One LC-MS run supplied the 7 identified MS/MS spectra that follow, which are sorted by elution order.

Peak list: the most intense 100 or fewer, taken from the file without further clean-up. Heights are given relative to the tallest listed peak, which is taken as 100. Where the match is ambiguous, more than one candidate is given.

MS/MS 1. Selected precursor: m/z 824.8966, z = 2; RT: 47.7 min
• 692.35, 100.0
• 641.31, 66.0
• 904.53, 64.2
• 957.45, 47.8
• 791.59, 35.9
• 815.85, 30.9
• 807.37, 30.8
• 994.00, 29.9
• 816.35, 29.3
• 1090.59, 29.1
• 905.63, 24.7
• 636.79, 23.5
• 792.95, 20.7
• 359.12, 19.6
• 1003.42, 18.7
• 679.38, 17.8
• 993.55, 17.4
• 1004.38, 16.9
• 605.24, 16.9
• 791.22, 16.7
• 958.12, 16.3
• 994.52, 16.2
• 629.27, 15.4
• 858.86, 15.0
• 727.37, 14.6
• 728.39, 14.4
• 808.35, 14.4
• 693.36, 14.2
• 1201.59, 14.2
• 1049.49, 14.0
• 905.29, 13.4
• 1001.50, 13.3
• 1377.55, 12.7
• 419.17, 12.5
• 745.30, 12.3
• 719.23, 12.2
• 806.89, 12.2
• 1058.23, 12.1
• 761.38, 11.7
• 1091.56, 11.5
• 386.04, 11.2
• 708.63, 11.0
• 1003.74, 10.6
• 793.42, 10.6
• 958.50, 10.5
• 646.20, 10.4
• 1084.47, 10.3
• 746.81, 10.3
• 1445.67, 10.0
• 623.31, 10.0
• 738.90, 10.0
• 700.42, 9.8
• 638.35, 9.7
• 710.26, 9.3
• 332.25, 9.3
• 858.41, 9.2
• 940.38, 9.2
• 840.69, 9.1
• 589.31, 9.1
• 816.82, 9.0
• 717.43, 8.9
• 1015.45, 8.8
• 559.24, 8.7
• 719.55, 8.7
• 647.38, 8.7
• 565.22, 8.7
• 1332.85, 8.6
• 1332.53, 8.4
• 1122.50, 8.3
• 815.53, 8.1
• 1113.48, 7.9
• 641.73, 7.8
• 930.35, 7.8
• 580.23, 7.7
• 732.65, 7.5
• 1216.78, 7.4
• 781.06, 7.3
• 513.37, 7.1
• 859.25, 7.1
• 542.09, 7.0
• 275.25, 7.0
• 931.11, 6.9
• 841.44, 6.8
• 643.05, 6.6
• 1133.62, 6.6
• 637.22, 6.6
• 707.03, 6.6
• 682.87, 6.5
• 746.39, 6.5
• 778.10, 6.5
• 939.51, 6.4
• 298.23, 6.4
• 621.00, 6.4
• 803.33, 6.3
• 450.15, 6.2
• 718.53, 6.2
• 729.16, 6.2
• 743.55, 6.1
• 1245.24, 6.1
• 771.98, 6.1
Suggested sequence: GVC[Carbamidomethyl]NQSVLVSGESGAGK, probability 0.99
Modifications: carbamidomethylation on C3
Species: Prymnesium parvum
Peaks accounted for: 692.35 is y8; 904.53 is y10; 957.45 is b9; 791.59 is y9; 815.85 is prec-H2O^2; 1090.59 is y12; 1003.42 is y11; 605.24 is y7; 629.27 is b6-NH3; 727.37 is b7-H2O; 693.36 is y8 isotope; 1201.59 is y13-NH3; 419.17 is y5; 745.30 is b7; 1091.56 is y12 isotope; 646.20 is b6; 1084.47 is b11-NH3; 1445.67 is b15; 332.25 is y4; 858.41 is b8; 940.38 is b9-NH3; 717.43 is a7; 559.24 is b5; 1332.85 is y14; 542.09 is b5-NH3; 275.25 is y3; 841.44 is b8-NH3; 746.39 is b7 isotope; 939.51 is b9-H2O

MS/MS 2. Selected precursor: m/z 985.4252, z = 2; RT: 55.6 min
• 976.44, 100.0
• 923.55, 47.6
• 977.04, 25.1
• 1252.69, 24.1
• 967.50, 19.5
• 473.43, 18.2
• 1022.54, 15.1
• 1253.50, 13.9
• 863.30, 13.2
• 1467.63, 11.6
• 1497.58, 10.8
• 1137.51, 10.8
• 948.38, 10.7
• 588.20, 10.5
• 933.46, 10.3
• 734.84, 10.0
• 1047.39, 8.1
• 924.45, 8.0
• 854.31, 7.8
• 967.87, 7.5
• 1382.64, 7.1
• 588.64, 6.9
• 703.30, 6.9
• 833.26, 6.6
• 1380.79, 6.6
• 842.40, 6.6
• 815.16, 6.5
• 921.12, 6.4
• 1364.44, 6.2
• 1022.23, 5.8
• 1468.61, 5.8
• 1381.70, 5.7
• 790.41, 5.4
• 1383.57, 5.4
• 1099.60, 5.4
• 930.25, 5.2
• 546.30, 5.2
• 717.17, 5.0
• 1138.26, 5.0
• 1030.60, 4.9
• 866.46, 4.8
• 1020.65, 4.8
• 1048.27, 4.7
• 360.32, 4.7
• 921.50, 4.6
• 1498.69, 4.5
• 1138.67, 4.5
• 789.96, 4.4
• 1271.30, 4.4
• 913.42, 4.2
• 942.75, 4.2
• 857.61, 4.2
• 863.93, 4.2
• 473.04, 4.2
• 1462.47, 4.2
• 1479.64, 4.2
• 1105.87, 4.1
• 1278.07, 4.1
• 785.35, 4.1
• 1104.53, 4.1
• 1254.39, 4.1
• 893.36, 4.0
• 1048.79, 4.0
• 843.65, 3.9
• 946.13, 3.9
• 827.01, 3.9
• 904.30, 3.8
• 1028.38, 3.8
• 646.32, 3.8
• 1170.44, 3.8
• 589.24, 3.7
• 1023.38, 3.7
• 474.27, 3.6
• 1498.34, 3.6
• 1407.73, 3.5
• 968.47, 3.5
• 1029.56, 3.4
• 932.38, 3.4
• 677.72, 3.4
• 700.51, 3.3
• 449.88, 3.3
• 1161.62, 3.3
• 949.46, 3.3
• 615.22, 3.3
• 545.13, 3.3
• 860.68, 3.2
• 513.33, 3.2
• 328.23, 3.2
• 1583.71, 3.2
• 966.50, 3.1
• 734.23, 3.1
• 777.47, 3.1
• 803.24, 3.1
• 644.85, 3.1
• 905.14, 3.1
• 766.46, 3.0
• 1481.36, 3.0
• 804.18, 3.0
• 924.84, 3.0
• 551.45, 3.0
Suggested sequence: EDEESKDDVGYDDIGGVK, probability 0.99
Modifications: none
Species: Prymnesium parvum
Peaks accounted for: 976.44 is prec-H2O^2; 923.55 is y9; 1252.69 is y12; 473.43 is y5; 1022.54 is y10; 1253.50 is y12 isotope; 863.30 is y16^2 or b16^2; 1467.63 is y14; 1497.58 is b13; 1137.51 is y11; 948.38 is b8; 588.20 is y6; 734.84 is y14^2; 1047.39 is b9; 924.45 is y9 isotope; 1382.64 is b12; 703.30 is y7; 833.26 is b7; 1380.79 is y13; 1364.44 is b12-H2O; 1468.61 is y14 isotope; 1381.70 is y13 isotope; 1383.57 is b12 isotope; 866.46 is y8; 1048.27 is b9 isotope; 360.32 is y4; 1479.64 is b13-H2O; 1104.53 is b10; 1023.38 is y10 isotope; 474.27 is y5 isotope; 949.46 is b8 isotope

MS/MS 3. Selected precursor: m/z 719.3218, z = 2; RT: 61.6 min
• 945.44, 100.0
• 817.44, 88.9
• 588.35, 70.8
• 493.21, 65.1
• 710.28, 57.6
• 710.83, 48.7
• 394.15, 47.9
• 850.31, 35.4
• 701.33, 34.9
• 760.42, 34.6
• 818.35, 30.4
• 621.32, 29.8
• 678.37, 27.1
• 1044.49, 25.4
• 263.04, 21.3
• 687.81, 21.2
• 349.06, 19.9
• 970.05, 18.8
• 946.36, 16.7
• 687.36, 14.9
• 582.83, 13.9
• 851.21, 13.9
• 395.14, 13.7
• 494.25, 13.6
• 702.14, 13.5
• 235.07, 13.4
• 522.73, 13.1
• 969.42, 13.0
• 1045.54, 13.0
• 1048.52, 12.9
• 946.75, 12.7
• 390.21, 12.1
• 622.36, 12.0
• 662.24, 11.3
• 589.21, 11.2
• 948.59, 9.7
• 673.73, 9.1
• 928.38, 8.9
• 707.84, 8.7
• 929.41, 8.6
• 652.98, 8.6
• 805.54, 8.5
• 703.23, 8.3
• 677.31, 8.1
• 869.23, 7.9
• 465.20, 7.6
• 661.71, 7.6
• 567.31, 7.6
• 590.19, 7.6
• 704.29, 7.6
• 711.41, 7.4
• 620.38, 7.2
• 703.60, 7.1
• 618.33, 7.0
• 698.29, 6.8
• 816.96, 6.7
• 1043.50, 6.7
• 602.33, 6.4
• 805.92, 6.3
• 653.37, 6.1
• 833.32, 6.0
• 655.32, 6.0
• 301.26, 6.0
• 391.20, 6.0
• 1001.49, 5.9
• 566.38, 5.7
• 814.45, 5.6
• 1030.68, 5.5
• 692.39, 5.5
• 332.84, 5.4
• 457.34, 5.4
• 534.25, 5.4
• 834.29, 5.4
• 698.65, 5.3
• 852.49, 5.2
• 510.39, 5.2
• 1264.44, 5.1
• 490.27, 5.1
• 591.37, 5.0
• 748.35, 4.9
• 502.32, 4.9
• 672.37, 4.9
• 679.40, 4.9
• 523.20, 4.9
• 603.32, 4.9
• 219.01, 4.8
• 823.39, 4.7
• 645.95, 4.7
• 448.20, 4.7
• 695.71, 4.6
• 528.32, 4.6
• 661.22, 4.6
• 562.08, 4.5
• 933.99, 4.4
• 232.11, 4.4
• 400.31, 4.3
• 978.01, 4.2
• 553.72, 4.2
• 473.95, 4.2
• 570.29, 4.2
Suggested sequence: DFMVQGGDPTGTGR, probability 0.99
Modifications: none
Species: Prymnesium parvum
Peaks accounted for: 945.44 is y10; 817.44 is y9; 588.35 is y6; 493.21 is b4; 710.28 is prec-H2O^2; 394.15 is b3; 850.31 is b8; 760.42 is y8; 818.35 is y9 isotope; 621.32 is b5; 678.37 is b6; 1044.49 is y11; 263.04 is b2; 946.36 is y10 isotope; 851.21 is b8 isotope; 395.14 is b3 isotope; 494.25 is b4 isotope; 235.07 is a2; 522.73 is y11^2; 1045.54 is y11 isotope; 1048.52 is b10; 390.21 is y4; 622.36 is b5 isotope; 589.21 is y6 isotope; 928.38 is y10-NH3; 652.98 is y13-H2O^2; 465.20 is a4; 833.32 is b8-NH3; 679.40 is b6 isotope; 661.22 is b6-NH3; 232.11 is y2; 570.29 is y6-H2O

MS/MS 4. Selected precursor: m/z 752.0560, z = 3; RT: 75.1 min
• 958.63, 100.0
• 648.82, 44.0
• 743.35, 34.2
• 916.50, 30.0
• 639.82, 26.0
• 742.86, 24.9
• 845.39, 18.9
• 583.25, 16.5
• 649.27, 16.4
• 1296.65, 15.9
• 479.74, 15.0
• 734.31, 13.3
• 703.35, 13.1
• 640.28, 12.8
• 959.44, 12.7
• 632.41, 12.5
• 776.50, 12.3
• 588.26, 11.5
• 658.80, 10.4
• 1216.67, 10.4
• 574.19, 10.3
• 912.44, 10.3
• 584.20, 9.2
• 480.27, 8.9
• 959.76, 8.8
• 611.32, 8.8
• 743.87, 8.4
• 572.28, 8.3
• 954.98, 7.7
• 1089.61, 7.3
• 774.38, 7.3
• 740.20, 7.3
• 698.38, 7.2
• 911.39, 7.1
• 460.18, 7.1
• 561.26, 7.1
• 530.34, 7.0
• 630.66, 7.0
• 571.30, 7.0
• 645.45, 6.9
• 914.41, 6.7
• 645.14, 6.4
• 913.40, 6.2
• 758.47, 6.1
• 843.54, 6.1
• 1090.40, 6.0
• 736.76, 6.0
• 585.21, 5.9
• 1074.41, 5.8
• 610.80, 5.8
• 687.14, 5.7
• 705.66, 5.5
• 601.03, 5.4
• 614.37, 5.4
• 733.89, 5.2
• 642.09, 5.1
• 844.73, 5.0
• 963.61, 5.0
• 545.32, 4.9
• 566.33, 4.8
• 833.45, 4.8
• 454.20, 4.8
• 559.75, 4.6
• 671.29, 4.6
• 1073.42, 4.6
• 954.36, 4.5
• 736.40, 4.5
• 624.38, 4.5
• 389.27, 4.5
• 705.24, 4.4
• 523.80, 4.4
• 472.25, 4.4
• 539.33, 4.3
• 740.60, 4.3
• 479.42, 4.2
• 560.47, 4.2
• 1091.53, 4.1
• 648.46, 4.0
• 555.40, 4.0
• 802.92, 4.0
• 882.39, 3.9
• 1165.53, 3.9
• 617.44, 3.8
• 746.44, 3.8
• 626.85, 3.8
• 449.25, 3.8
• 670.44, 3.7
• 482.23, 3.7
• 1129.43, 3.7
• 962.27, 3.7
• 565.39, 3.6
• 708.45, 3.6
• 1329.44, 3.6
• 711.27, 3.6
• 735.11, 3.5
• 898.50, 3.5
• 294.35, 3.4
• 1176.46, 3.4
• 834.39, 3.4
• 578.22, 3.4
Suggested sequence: FSRPPPPPSTTMPSAAATALTR, probability 0.90
Modifications: none
Species: Prymnesium parvum
Peaks accounted for: 958.63 is y10; 648.82 is b12^2; 639.82 is b12-H2O^2; 583.25 is b11^2; 1296.65 is b12; 479.74 is y10^2; 703.35 is y7; 959.44 is y10 isotope; 632.41 is y6; 776.50 is b15^2; 1089.61 is y11; 774.38 is y8; 561.26 is y5; 963.61 is b9; 545.32 is y11^2; 389.27 is y3; 1165.53 is b11

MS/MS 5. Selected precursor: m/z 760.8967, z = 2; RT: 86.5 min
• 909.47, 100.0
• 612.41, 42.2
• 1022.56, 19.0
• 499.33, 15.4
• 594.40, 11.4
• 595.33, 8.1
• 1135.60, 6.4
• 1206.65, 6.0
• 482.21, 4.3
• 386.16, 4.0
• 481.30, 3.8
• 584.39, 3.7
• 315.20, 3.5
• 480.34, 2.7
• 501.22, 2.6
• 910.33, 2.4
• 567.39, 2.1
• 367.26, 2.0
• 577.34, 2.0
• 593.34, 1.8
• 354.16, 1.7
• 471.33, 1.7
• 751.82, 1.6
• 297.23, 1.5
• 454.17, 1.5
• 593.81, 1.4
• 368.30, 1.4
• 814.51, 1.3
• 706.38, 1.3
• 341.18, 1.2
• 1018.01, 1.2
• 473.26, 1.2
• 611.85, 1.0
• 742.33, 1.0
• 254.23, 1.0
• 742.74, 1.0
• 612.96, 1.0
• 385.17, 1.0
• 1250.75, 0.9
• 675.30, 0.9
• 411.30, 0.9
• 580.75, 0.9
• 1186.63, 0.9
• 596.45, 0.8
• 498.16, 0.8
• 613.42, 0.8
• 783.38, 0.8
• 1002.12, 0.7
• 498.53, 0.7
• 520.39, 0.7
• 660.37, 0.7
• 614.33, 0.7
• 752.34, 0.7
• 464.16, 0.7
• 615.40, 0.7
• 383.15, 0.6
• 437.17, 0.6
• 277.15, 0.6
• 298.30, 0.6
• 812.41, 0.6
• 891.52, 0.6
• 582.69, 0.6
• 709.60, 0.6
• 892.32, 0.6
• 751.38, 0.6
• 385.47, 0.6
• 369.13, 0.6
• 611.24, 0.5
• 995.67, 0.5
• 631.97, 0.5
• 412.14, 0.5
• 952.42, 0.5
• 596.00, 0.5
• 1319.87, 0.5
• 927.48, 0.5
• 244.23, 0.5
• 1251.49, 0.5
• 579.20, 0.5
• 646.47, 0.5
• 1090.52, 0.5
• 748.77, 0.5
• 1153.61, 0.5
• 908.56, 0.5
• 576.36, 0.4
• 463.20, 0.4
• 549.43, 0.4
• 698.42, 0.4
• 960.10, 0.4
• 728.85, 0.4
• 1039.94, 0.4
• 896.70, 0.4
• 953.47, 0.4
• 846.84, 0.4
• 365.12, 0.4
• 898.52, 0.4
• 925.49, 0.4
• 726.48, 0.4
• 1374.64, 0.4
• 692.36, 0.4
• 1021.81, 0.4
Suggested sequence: NSLALIPSENFTSK, probability 0.90
Modifications: none
Species: Prymnesium parvum
Peaks accounted for: 909.47 is y8; 612.41 is b6; 1022.56 is y9; 499.33 is b5; 594.40 is b6-H2O; 1135.60 is y10; 1206.65 is y11; 386.16 is b4; 481.30 is b5-H2O; 584.39 is a6; 315.20 is b3; 910.33 is y8 isotope

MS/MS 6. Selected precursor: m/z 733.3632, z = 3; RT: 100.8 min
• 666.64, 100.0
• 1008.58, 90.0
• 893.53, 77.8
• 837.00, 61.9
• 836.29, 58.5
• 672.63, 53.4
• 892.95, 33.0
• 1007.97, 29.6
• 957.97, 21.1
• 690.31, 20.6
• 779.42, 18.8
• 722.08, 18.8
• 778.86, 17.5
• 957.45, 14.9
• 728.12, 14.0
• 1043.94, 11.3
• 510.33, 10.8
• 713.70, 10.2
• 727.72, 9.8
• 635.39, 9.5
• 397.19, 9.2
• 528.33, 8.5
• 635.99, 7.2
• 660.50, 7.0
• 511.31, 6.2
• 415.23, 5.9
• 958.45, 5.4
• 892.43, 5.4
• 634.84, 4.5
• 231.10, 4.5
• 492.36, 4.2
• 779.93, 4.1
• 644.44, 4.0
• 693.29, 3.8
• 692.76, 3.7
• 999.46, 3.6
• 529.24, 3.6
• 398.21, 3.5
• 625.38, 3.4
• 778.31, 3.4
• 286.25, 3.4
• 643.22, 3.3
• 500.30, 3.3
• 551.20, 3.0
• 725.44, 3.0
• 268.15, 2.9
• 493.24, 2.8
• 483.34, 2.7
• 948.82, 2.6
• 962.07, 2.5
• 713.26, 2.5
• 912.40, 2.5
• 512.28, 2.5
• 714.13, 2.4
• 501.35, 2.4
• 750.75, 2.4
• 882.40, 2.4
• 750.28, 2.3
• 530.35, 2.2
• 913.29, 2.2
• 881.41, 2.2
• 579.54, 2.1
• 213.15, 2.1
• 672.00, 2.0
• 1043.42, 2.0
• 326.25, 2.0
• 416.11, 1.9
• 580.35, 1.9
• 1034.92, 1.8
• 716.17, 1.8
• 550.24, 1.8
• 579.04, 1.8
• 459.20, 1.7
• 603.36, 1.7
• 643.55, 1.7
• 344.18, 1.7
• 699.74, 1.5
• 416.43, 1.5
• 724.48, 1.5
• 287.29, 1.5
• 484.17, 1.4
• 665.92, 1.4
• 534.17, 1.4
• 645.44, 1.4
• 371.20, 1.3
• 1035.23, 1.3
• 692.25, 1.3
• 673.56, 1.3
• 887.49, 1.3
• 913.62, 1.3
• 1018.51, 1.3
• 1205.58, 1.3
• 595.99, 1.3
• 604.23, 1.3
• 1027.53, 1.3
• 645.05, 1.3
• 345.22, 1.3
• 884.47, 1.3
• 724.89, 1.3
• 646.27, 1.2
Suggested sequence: LATEIDGDDLGDEFKGYVLK, probability 0.99
Modifications: none
Species: Prymnesium parvum
Peaks accounted for: 836.29 is y15^2; 672.63 is b13^2; 1007.97 is y18^2; 690.31 is y6-NH3 or y19-NH3^3; 778.86 is y14^2; 957.45 is y17^2; 510.33 is b5-H2O; 727.72 is prec-H2O^3; 397.19 is b4-H2O; 528.33 is b5; 415.23 is b4; 892.43 is y16^2; 634.84 is y11^2; 529.24 is b5 isotope; 398.21 is b4-H2O isotope; 625.38 is b6-H2O; 286.25 is b3; 643.22 is b6; 268.15 is b3-H2O; 912.40 is b9-H2O; 579.54 is y5; 1043.42 is b10; 416.11 is b4 isotope

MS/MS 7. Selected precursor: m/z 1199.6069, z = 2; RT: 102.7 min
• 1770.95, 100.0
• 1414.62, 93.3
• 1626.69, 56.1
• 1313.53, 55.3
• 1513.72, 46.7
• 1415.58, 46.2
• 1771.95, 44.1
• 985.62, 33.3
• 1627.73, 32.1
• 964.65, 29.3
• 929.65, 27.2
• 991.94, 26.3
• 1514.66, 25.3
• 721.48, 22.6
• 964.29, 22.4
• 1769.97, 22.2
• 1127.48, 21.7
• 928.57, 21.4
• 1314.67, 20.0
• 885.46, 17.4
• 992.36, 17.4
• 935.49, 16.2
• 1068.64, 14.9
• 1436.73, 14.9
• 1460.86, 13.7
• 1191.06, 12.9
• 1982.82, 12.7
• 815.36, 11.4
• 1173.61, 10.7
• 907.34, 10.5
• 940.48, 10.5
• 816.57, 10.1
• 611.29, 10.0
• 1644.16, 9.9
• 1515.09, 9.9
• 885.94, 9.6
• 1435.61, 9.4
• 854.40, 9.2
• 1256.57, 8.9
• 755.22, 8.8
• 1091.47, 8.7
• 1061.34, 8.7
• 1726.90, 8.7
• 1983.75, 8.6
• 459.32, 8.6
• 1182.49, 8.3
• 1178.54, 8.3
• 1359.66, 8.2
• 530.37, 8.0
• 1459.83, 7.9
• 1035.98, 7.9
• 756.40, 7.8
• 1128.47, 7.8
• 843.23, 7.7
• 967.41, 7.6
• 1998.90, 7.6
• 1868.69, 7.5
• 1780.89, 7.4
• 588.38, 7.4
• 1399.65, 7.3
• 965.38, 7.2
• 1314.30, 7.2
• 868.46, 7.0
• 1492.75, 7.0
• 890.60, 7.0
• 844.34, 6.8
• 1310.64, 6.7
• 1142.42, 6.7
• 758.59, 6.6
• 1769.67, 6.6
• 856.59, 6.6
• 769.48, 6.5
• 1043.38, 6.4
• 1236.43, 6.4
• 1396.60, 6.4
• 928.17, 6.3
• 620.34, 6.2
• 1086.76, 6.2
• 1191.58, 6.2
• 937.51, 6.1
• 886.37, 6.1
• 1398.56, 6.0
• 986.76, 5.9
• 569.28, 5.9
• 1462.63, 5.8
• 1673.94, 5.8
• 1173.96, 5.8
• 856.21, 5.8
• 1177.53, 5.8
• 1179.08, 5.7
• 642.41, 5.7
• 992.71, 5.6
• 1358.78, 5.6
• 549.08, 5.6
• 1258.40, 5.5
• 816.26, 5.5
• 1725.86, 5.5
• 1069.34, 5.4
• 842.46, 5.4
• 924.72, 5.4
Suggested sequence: ETAVEVPNVTWEDIGGLEGVKR, probability 0.90
Modifications: none
Species: Prymnesium parvum
Peaks accounted for: 721.48 is y13-H2O^2; 1769.97 is y16; 928.57 is y9; 885.46 is y16^2; 935.49 is y17^2; 815.36 is y8; 611.29 is b6-H2O; 459.32 is y4; 530.37 is b5; 1459.83 is y13; 588.38 is y5; 758.59 is y7; 1358.78 is y12; 816.26 is y8 isotope

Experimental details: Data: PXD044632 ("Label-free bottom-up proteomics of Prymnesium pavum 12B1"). Taxon: Prymnesium parvum. The sample: strain: 12B1; material: lyophilized cell pellet; extract: tryptic peptides (urea/SDS lysate). Proteins were proteolysed with trypsin. Instrument and fragmentation method: Orbitrap Fusion, CID. Fragment m/z values are accurate only to about 0.5.